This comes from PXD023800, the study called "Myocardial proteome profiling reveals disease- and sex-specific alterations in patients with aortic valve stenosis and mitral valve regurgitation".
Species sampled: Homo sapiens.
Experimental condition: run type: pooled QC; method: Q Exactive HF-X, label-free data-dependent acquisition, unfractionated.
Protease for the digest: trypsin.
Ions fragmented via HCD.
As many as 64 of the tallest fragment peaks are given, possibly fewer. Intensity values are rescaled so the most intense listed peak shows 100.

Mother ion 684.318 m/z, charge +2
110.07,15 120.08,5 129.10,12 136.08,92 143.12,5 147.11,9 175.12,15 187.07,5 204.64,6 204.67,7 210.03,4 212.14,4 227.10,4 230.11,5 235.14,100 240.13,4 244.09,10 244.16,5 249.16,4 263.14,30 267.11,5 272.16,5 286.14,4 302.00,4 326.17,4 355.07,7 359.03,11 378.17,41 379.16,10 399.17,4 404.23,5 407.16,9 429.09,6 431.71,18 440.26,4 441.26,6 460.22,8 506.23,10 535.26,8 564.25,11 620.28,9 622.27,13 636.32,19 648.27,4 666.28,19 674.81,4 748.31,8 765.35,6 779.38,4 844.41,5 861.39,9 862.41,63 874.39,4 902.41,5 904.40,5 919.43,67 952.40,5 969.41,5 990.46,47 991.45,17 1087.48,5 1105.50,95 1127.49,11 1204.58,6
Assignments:
136.08,Imm-Y
175.12,y(1)
187.07,int. DA
227.10,int. PE
230.11,int. TQ
235.14,a(2)
244.09,int. DAG
263.14,b(2)
286.14,int. VDA
378.17,b(3)
404.23,y(3)
431.71,y(7)++
460.22,y(8)++
535.26,y(4)
636.32,y(5)
765.35,y(6)
844.41,y(7)-H2O
862.41,y(7)
902.41,y(8)-NH3
919.43,y(8)
990.46,y(9)
1087.48,y(10)-H2O
1105.50,y(10)
1204.58,y(11)
Top candidate: YVDAGPETMTQR
Certainty: almost certain
Mods: none
Theoretical neutral mass: 1366.6187 Da
Bond coverage: 10 of 11
Protein: Adenylate kinase isoenzyme 1 (AK1, P00568)
Residues: 117-128
Taxon: Homo sapiens
Precursor neutral mass: 1366.621 Da
Order not fixed by the main ion series: T10-Q11